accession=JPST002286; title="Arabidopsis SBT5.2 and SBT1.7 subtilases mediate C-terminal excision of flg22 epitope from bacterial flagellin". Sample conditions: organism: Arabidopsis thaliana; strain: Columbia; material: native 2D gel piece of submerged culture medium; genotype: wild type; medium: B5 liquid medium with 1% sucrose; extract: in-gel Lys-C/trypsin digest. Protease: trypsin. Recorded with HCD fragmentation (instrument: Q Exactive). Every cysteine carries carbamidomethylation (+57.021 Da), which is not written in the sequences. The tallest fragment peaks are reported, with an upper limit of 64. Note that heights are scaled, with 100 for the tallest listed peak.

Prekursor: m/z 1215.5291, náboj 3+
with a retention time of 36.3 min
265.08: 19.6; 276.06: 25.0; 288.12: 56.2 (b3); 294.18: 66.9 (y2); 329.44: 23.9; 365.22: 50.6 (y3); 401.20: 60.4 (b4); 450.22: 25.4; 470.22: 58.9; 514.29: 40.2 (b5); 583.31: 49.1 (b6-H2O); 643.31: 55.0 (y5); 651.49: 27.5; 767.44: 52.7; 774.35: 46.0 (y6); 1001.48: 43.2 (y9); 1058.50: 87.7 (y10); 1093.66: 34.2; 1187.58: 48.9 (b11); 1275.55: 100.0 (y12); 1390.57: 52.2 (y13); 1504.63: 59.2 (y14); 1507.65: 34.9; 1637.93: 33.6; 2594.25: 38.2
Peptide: TGELISLSEQELVDCDTSYNDGCGGGLMDYAFK - highly likely, 90%
Modifications: only the fixed ones
Chemical formula: C153H234N38O59S3
Theoretical neutral mass: 3643.5640 Da
Explained intensity: 69%
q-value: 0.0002
Neutral mass: 3643.565 Da
Stretches of unproven order: T1-E3, S6-E11, L12-Y19, G22-C23, G25-L27, D29-Y30, F32-K33